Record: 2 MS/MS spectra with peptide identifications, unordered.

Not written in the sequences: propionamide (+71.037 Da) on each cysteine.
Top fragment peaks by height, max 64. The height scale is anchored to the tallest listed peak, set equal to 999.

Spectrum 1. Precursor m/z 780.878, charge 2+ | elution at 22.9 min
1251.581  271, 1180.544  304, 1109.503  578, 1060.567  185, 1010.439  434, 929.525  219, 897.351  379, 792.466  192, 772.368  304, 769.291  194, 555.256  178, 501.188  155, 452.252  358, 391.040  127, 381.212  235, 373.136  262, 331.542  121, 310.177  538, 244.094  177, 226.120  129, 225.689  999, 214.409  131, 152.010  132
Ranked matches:
1. [Formyl]-TNEQMHQLVAAYK (prob. 0.90)
Fragment annotation:
ion	m/z
y2	310.18
y3	381.21
y4	452.25
y7	792.47
y8	929.53
y9	1060.57
b2	244.09
b3	373.14
b4	501.19
b6	769.29
b7	897.35
b8	1010.44
b9	1109.50
b9++	555.26
b10	1180.54
b11	1251.58
precursor-NH3++	772.37

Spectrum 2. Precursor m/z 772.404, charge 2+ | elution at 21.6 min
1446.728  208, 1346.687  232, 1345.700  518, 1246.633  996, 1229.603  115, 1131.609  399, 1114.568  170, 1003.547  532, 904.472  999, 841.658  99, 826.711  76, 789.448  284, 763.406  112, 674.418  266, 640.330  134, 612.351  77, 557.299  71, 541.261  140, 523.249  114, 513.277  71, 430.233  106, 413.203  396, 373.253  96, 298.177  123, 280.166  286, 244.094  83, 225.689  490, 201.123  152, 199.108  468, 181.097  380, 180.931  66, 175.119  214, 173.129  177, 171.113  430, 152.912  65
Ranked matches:
1. PTVDQVDDTSIVVR (prob. 0.99)
Source protein: Fibronectin (Fn1, P11276); Specificity: one end was not made by the enzyme
Fragment annotation:
ion	m/z
y1	175.12
y3	373.25
y6	674.42
y7	789.45
y8	904.47
y9	1003.55
y10	1131.61
y11	1246.63
y12	1345.70
y13	1446.73
b2	199.11
b3	298.18
b4	413.20
b5	541.26
b6	640.33
y10-NH3	1114.57
y10-H2O++	557.30
y11-NH3	1229.60
b2-H2O	181.10
b3-H2O	280.17
b5-H2O	523.25
a2	171.11
precursor-H2O++	763.41
TV-CO internal	173.13
TV internal	201.12
DQ internal	244.09

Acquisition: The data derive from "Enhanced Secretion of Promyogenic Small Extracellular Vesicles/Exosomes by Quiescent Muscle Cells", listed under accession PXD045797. Sample source (organism): Mus musculus. Sample details: strain: C2C12A2 myoblast subclone; material: small extracellular vesicles (exosomes) from culture supernatant; extract: ultracentrifugation exosome pellet, SDS-PAGE in-gel trypsin digest. Digestion protease: trypsin. Mass spectrometer Orbitrap Exploris 240, fragmentation HCD.